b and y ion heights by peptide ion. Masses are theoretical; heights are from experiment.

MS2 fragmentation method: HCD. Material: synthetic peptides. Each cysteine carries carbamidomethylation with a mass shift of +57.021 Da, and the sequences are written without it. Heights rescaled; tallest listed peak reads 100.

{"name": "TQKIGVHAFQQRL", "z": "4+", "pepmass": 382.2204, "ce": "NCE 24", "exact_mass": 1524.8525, "data": {"132.102": [76, "y1"], "230.114": [33, "b2"], "288.203": [30, "y2"], "328.187": [6, "b9³⁺"], "358.208": [9, "b3"], "382.724": [45, "b7²⁺"], "416.262": [100, "y3"], "418.243": [39, "b8²⁺"], "432.923": [12, "y11³⁺"], "465.593": [15, "b12³⁺"], "491.777": [21, "b9²⁺"], "528.291": [67, "y9²⁺"], "544.320": [42, "y4"], "555.806": [6, "b10²⁺"], "584.833": [24, "y10²⁺"], "691.389": [15, "y5"], "762.426": [15, "y6"], "899.485": [6, "y7"]}}

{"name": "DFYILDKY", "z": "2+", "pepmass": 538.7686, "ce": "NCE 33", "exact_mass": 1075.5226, "data": {"182.081": [10, "y1"], "263.103": [37, "b2"], "310.176": [38, "y2"], "425.203": [25, "y3"], "426.166": [18, "b3"], "538.287": [100, "y4"], "651.371": [28, "y5"], "814.435": [28, "y6"]}}

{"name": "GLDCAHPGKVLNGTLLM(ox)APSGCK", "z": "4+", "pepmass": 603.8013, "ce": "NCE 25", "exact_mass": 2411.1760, "data": {"147.113": [5, "y1"], "171.113": [6, "b2"], "274.628": [42, "y5²⁺"], "310.147": [7, "y6²⁺"], "364.165": [5, "y3"], "383.665": [9, "y7²⁺"], "440.207": [8, "y8²⁺"], "451.197": [7, "y4"], "511.933": [6, "b15³⁺"], "548.250": [100, "y5"], "549.628": [9, "b16³⁺"], "575.783": [6, "y11²⁺"], "598.639": [18, "b17³⁺"], "619.287": [45, "y6"], "654.266": [3, "b6"], "710.854": [12, "b14²⁺"], "738.881": [3, "y14²⁺"], "748.031": [13, "y21³⁺"], "766.322": [29, "y7"], "767.396": [53, "b15²⁺"], "823.938": [56, "b16²⁺"], "879.406": [7, "y8"], "897.456": [24, "b17²⁺"], "932.974": [12, "b18²⁺"]}}

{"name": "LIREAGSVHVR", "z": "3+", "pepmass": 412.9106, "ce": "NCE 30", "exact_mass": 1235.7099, "data": {"175.119": [25, "y1"], "206.127": [65, "y3²⁺"], "227.175": [2, "b2"], "255.661": [13, "y4²⁺"], "274.187": [41, "y2"], "299.177": [8, "y5²⁺"], "327.688": [5, "y6²⁺"], "363.206": [2, "y7²⁺"], "364.208": [1, "b7²⁺"], "383.277": [3, "b3"], "411.246": [100, "y3"], "482.272": [4, "b9²⁺"], "505.778": [27, "y9²⁺"], "510.315": [17, "y4"], "512.319": [6, "b4"], "562.320": [54, "y10²⁺"], "583.356": [5, "b5"], "597.347": [9, "y5"], "640.378": [23, "b6"], "654.368": [9, "y6"], "725.405": [4, "y7"], "727.410": [54, "b7"], "826.478": [21, "b8"]}}

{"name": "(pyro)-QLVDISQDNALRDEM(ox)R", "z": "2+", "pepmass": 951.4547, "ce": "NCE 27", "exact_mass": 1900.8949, "data": {"175.119": [9, "y1"], "322.154": [20, "y2"], "324.192": [3, "b3"], "439.219": [15, "b4"], "451.197": [23, "y3"], "510.748": [69, "y8²⁺"], "552.303": [7, "b5"], "566.224": [4, "y4"], "568.262": [4, "y9²⁺"], "639.335": [3, "b6"], "675.807": [4, "y11²⁺"], "732.349": [100, "y12²⁺"], "789.862": [3, "y13²⁺"], "839.397": [1, "y14²⁺"], "906.446": [4, "y7"], "1020.489": [3, "y8"], "1067.500": [3, "b10"], "1336.686": [2, "b12"], "1451.713": [14, "b13"], "1580.755": [10, "b14"], "1727.791": [1, "b15"]}}

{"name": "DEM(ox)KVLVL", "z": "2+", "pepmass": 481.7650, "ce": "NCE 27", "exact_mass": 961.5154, "data": {"132.102": [60, "y1"], "231.170": [33, "y2"], "245.077": [13, "b2"], "310.141": [3, "b5²⁺"], "344.254": [2, "y3"], "366.683": [13, "b6²⁺"], "392.112": [8, "b3"], "416.218": [8, "b7²⁺"], "424.252": [1, "y7²⁺"], "520.207": [8, "b4"], "571.418": [7, "y5"], "619.276": [36, "b5"], "718.453": [13, "y6"], "732.360": [100, "b6"], "831.428": [43, "b7"]}}